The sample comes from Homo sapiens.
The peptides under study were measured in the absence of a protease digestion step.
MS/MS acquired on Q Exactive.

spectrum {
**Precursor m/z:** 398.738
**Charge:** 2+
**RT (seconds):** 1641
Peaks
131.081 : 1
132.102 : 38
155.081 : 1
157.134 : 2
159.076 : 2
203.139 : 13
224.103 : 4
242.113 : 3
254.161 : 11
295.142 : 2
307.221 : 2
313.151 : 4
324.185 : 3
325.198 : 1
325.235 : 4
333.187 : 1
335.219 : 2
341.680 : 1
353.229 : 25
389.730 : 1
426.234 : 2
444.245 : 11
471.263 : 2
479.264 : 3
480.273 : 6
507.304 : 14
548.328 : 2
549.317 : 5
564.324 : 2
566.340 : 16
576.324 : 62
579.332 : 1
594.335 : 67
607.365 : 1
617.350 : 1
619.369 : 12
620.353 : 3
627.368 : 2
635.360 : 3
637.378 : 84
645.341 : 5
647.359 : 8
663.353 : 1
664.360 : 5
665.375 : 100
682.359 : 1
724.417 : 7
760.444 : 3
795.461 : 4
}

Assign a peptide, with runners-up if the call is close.
1. RPVPGSAL (98%)

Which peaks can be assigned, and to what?
131.081 int SA-CO, 132.102 y1, 155.081 int PG, 159.076 int SA, 203.139 y2, 224.103 int PGS-H2O, 242.113 int PGS, 254.161 b2, 313.151 int PGSA, 324.185 b7-H2O^2+, 325.235 a3, 333.187 b7^2+, 335.219 b3-H2O, 353.229 b3, 389.730 precursor-H2O^2+, 426.234 y5-H2O, 444.245 y5, 507.304 b5, 566.340 a6, 576.324 b6-H2O, 594.335 b6, 637.378 a7, 647.359 b7-H2O, 665.375 b7